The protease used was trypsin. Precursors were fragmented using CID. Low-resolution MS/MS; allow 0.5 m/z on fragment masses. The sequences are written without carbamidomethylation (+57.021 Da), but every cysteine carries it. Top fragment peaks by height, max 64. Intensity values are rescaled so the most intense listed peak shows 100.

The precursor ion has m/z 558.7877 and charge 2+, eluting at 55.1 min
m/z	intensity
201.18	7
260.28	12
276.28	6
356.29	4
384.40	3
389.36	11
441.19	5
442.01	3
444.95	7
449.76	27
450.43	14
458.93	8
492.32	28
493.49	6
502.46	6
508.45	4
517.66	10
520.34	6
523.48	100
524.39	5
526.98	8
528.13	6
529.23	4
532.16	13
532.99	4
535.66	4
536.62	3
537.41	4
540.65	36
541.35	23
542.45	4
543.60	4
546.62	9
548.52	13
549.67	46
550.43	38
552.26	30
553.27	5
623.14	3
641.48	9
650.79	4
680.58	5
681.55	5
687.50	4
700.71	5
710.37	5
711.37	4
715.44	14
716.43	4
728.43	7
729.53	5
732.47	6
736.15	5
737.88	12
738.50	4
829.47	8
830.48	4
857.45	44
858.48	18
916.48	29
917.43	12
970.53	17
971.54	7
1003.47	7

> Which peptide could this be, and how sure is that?
LSSNYYLTR (prob. 0.99)

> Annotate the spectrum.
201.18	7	b2+
260.28	12	a3+
276.28	6	y2+
356.29	4	none
384.40	3	none
389.36	11	y3+
441.19	5	none
442.01	3	none
444.95	7	none
449.76	27	y7-H2O++
450.43	14	none
458.93	8	y7++
492.32	28	none
493.49	6	none
502.46	6	y8++
508.45	4	none
517.66	10	none
520.34	6	none
523.48	100	none
524.39	5	none
526.98	8	none
528.13	6	none
529.23	4	none
532.16	13	none
532.99	4	none
535.66	4	none
536.62	3	none
537.41	4	none
540.65	36	none
541.35	23	none
542.45	4	none
543.60	4	none
546.62	9	none
548.52	13	none
549.67	46	p-H2O++
550.43	38	none
552.26	30	y4+
553.27	5	y4+ 13C
623.14	3	none
641.48	9	none
650.79	4	none
680.58	5	none
681.55	5	none
687.50	4	none
700.71	5	none
710.37	5	b6-H2O+
711.37	4	none
715.44	14	y5+
716.43	4	y5+ 13C
728.43	7	b6+
729.53	5	none
732.47	6	none
736.15	5	none
737.88	12	none
738.50	4	none
829.47	8	y6+
830.48	4	y6+ 13C
857.45	44	none
858.48	18	none
916.48	29	y7+
917.43	12	y7+ 13C
970.53	17	none
971.54	7	none
1003.47	7	y8+